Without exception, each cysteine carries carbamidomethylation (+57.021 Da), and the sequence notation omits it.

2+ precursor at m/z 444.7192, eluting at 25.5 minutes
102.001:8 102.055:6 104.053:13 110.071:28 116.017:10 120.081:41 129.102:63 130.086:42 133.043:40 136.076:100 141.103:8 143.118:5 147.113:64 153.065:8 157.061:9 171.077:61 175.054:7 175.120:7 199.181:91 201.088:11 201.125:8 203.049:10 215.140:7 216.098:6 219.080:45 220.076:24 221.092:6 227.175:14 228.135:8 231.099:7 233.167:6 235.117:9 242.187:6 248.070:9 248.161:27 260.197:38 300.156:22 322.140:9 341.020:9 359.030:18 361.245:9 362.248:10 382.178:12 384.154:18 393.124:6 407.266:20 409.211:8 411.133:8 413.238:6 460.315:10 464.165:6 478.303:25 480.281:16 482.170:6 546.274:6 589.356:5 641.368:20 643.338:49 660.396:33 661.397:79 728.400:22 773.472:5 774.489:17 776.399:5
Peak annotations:
mz,ion
147.113,y(1)
260.197,y(2)
407.266,y(3)
478.303,y(4)
641.368,y(5)
728.400,y(6)
248.070,b(2)
411.133,b(3)
482.170,b(4)
129.102,y(1)-H2O
130.086,y(1)-NH3
242.187,y(2)-H2O
393.124,b(3)-H2O
464.165,b(4)-H2O
133.043,a(1)
220.076,a(2)
322.140,int(SYA)
382.178,int(YAF)
120.081,immonium F
136.076,immonium Y
Candidate sequences: {"CSYAFLK": 0.99}
Chemical formula: C41H61N9O11S
Mass error: +3.1 ppm
Intensity explained: 43%
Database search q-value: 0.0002
Precursor neutral mass: 887.424 Da
Order taken from the database: none

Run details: The protease used was trypsin. Fragmentation by HCD.